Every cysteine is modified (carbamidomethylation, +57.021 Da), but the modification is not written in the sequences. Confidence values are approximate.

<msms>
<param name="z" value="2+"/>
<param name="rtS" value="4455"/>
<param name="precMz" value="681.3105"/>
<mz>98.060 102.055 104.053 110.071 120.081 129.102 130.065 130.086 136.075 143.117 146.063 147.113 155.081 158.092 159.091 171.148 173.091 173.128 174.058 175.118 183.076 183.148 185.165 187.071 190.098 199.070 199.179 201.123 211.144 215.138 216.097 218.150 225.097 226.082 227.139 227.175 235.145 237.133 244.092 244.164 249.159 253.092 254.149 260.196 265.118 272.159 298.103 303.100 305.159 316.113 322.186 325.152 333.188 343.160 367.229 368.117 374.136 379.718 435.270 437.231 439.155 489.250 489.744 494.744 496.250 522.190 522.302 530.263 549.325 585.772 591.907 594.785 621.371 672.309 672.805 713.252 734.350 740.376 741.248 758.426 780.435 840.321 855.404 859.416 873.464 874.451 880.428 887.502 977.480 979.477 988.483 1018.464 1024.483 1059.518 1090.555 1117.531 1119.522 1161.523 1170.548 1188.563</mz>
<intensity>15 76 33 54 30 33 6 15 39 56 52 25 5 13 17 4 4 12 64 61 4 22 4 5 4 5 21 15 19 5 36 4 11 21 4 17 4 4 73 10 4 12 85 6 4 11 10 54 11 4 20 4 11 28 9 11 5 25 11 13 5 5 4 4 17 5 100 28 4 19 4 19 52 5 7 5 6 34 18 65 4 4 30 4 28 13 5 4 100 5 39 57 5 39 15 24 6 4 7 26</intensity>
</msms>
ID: [+42.0106]-MEADDHVSLFR
Posterior probability: 99%
Could also be: none found
Molecular formula: C58H88N16O20S; Mass error: -1.3 ppm; Share of listed intensity explained: 51%; Organism: Saccharomyces cerevisiae; Residues whose order the peaks leave open: none
Annotated peaks: 522.302 [y4] | 102.055 [immonium E] | 758.426 [y6] | 174.058 [b1] | 175.118 [y1] | 303.100 [b2] | 110.071 [immonium H] | 621.371 [y5] | 146.063 [a1] | 988.483 [y8] | 1059.518 [y9] | 104.053 [immonium M] | 120.081 [immonium F] | 530.263 [y9++] | 873.464 [y7] | 1188.563 [y10] | 379.718 [y6++] | 322.186 [y2] | 594.785 [y10++] | 741.248 [b6] | 201.123 [SL internal] | 437.231 [y7++] | 158.092 [y1-NH3] | 173.128 [SL-CO internal] | 253.092 [DH internal] | 225.097 [DH-CO internal] | 435.270 [y3] | 368.117 [DDH internal] | 305.159 [y2-NH3] | 298.103 [EAD-H2O internal] | 1170.548 [y10-H2O] | 672.805 [p-H2O++ 13C] | 713.252 [a6] | 672.309 [p-H2O++] | 187.071 [AD internal] | 439.155 [ADDH internal] | 374.136 [b3] | 316.113 [EAD internal] | 237.133 [HV internal] | 840.321 [b7] | 494.744 [y8++]

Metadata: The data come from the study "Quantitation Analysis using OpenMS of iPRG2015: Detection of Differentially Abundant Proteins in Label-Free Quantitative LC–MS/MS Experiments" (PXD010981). Taxonomy: Saccharomyces cerevisiae. Experimental condition: strain: S288c (ATCC 204508); material: tryptic digest of whole cells with spiked-in protein digests; spike-in mixture: sample 1. Digested with trypsin. Run on Q Exactive, fragmented with HCD.